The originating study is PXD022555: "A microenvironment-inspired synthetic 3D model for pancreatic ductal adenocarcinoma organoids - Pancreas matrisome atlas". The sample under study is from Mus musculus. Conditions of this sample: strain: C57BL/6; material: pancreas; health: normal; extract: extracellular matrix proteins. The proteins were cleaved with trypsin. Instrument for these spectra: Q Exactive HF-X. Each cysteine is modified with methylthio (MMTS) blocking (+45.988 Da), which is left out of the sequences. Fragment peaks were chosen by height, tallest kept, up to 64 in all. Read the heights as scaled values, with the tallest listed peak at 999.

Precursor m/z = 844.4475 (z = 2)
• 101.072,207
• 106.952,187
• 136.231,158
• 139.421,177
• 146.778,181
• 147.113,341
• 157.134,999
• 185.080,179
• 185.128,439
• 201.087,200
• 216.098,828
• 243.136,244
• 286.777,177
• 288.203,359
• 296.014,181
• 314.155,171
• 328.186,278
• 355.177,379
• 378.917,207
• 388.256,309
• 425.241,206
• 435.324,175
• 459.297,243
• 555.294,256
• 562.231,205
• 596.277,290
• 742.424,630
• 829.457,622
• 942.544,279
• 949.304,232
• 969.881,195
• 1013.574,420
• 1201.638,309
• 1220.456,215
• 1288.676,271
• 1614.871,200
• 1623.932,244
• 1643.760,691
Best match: AISQSGMALSPWAIQK [confident, 99%]
Molecular formula: C75H122N20O22S; Error: +2.4 ppm; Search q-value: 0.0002; Taxon: Mus musculus; Neutral mass: 1686.880 Da
Ion assignments: 101.072 -> imm(Q), 147.113 -> y1, 157.134 -> a2, 185.128 -> b2, 216.098 -> SQ internal, 355.177 -> PWA internal, 388.256 -> y3, 459.297 -> y4, 742.424 -> y6, 829.457 -> y7, 942.544 -> y8, 1013.574 -> y9, 1201.638 -> y11, 1288.676 -> y12